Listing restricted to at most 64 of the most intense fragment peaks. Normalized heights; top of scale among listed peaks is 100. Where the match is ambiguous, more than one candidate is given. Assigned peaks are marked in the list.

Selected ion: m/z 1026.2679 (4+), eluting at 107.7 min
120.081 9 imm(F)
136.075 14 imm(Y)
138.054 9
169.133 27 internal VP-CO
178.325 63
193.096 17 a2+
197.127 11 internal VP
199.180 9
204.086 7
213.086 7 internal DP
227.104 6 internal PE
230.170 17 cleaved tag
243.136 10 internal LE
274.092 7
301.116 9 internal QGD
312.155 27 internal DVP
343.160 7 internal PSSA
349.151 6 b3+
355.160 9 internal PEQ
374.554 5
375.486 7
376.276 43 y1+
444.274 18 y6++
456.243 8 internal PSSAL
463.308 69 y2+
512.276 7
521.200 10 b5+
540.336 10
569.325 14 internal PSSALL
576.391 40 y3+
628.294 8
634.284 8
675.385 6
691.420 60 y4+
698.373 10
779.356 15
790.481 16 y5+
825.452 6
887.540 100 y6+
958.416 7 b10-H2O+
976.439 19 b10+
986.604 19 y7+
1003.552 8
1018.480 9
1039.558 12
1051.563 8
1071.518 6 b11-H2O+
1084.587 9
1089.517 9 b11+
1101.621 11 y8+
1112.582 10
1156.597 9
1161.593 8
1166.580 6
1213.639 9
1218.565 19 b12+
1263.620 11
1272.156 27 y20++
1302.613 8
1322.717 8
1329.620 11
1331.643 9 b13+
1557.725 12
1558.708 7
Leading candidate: GYQGDPSSALLELLDPEQNANFLDHYLDVPVDLSK[TMT6plex]
Confidence in the match: high
Mods: a TMT 6/10/11-plex tag on K35
Share of listed intensity explained: 68%
Protein's organism: Homo sapiens
Order taken from the database: G1-Q3, G4-D5, P6-L10, L14-D15, P16-L27

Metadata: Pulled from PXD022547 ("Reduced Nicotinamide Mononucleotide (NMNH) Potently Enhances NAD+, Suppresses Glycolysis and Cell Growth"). Species sampled: Homo sapiens. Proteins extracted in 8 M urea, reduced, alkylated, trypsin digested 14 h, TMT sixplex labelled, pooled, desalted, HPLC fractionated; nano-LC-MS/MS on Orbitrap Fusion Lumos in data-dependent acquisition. Experimental condition: material: cultured cells. The digestion used trypsin. How were the spectra acquired? On Orbitrap Fusion Lumos, using HCD.